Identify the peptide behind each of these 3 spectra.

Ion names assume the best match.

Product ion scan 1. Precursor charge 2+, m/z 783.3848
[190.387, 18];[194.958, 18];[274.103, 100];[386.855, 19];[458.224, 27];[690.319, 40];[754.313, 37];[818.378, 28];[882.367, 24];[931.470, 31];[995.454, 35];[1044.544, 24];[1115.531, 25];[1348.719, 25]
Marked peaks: 754.313 y6+, 882.367 y7+, 995.454 y8+, 274.103 b3+, 458.224 b5+, 690.319 y6-CH4SO+, 818.378 y7-CH4SO+, 1044.544 y9-CH4SO+
Proposed sequence: TGDIAIIQPDGYM[+15.9949]R
Est. probability: 0.90

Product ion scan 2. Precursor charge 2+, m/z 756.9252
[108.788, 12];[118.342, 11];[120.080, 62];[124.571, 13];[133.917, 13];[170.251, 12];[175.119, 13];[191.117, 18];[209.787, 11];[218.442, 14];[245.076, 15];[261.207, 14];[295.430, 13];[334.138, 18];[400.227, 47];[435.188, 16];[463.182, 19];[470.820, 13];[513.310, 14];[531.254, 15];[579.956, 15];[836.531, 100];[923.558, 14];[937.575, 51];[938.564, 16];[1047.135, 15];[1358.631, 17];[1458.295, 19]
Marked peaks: 175.119 y1+, 400.227 y3+, 513.310 y4+, 836.531 y7+, 937.575 y8+, 334.138 b3+, 463.182 b4+, 191.117 a2+, 435.188 a4+, 245.076 int. DE, 120.080 F immonium
Proposed sequence: FADEITPILIPQR
Est. probability: 0.99

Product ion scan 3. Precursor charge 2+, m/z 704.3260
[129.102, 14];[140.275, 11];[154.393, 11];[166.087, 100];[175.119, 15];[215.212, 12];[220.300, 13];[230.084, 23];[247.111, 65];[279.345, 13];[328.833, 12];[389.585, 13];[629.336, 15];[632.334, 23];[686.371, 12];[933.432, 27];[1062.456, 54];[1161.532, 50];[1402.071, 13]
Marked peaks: 175.119 y1+, 632.334 y5+, 933.432 y8+, 1062.456 y9+, 1161.532 y10+, 247.111 b2+
Proposed sequence: VM[+15.9949]VEGEDETQVR
Est. probability: 0.90

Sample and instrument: The protease here was trypsin. The instrument was Q Exactive HF, and the fragmentation method was HCD.